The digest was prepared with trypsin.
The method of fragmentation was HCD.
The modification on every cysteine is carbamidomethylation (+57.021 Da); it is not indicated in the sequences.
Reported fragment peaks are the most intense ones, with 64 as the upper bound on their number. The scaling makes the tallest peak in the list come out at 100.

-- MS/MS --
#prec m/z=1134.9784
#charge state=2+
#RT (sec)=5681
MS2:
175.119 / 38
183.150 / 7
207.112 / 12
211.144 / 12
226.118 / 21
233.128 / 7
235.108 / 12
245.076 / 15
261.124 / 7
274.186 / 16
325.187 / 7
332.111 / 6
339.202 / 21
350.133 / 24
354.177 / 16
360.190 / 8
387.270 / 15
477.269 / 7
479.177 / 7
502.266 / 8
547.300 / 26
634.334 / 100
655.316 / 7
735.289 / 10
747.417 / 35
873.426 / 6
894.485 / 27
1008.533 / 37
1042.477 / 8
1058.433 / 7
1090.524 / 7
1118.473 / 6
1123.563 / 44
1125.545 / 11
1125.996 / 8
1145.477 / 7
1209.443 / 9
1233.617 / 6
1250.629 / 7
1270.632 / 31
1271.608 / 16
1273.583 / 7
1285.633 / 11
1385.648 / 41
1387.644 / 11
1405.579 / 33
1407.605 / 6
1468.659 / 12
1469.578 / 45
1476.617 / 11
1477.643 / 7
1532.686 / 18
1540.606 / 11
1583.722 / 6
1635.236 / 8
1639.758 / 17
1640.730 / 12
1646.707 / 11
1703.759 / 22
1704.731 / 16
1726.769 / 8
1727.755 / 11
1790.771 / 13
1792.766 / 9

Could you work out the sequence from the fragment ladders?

Since the precursor at m/z 1134.9784 has charge 2+, its neutral mass is 2267.942 Da.

The y ladder begins at 19.018 (water plus a proton) and is read from the C-terminus:
y1 175.119: +156.101 = R
y2 274.186: +99.067 = V
y3 387.270: +113.084 = L/I
y4 547.300: +160.030 = C(+57.02)
y5 634.334: +87.034 = S
y6 747.417: +113.083 = L/I
y7 894.485: +147.068 = F
y8 1008.533: +114.048 = N
y9 1123.563: +115.030 = D
y10 1270.632: +147.069 = F
y11 1385.648: +115.016 = D
y12 1532.686: +147.038 = M(+15.99)
y14 1703.759: +171.073 = a gap (could be G + N, in either order)
Interval from the last y ion to the full peptide (MH+): 565.19 = residues not identified by this step

b-ion series, N-terminus onward, starting at 1.007 (a proton):
b2 235.108: +234.101 = a gap (could be A + Y, or F + S, or H + P, in either order)
b3 350.133: +115.025 = D
b4 479.177: +129.044 = E

Joining the ladders at b 479.177 and y 1703.759: 87.02 = S

Putting the steps together: <gap 234.101>DES<gap 171.073>M[Oxidation]DFDNFLSCLVR. This is not a full sequence. Each L may be isoleucine.

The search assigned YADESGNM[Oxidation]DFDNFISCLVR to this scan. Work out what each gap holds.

Gap 234.101 -> YA (234.100)
Gap 171.073 -> GN (171.064)
Its calculated mass is 2267.946 Da, and the precursor gives 2267.942.

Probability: 99%
Marked peaks:
- 175.12: y1
- 274.19: y2
- 387.27: y3
- 547.30: y4
- 634.33: y5
- 747.42: y6
- 894.49: y7
- 1008.53: y8
- 1123.56: y9
- 1270.63: y10
- 1385.65: y11
- 1532.69: y12
- 1646.71: y13
- 1703.76: y14
- 1790.77: y15
- 235.11: b2
- 350.13: b3
- 479.18: b4
- 1639.76: y14-CH4SO
- 207.11: a2
- 245.08: int. DE
- 332.11: int. DES